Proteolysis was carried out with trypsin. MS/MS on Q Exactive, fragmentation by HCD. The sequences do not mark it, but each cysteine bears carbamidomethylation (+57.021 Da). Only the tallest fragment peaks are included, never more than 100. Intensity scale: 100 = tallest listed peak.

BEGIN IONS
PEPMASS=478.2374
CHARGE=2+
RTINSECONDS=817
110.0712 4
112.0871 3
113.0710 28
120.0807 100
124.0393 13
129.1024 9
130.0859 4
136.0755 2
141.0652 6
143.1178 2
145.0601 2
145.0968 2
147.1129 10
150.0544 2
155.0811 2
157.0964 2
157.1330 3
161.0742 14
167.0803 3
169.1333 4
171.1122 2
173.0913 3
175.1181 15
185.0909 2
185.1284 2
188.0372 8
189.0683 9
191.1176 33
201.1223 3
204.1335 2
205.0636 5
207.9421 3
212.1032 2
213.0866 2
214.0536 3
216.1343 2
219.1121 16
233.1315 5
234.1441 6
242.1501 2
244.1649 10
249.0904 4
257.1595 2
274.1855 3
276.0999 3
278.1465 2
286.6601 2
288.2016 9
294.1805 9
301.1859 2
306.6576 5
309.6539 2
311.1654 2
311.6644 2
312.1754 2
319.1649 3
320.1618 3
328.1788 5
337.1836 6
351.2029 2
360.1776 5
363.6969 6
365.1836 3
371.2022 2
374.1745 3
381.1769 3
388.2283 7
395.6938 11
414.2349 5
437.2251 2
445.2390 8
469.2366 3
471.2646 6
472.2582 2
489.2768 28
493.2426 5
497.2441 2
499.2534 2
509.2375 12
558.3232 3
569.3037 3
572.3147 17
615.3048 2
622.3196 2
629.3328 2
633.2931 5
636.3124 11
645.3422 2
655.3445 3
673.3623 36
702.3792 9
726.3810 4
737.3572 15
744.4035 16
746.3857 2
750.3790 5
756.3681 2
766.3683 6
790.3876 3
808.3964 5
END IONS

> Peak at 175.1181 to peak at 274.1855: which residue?
Here the gap is 99.0674, a match for valine (V) with its residue mass of 99.0684.

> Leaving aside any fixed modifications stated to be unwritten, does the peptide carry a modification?
Yep: oxidation on M4.

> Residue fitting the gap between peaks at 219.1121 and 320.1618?
The gap equals 101.0497 and corresponds to threonine (T), which has a residue mass of 101.0477.

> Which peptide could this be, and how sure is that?
FATM[Oxidation]TNVR [confident]

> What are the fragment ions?
175.1181: y(1); 274.1855: y(2); 388.2283: y(3); 489.2768: y(4); 636.3124: y(5); 737.3572: y(6); 808.3964: y(7); 219.1121: b(2); 320.1618: b(3); 257.1595: y(2)-NH3; 371.2022: y(3)-NH3; 471.2646: y(4)-H2O; 572.3147: y(5)-CH4SO; 309.6539: y(5)-H2O++; 673.3623: y(6)-CH4SO; 360.1776: y(6)-H2O++; 790.3876: y(7)-H2O; 395.6938: y(7)-H2O++; 191.1176: a(2); 112.0871: imm R-NH3; 120.0807: imm F

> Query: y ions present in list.
y1, y2, y3, y4, y5, y6 and y7.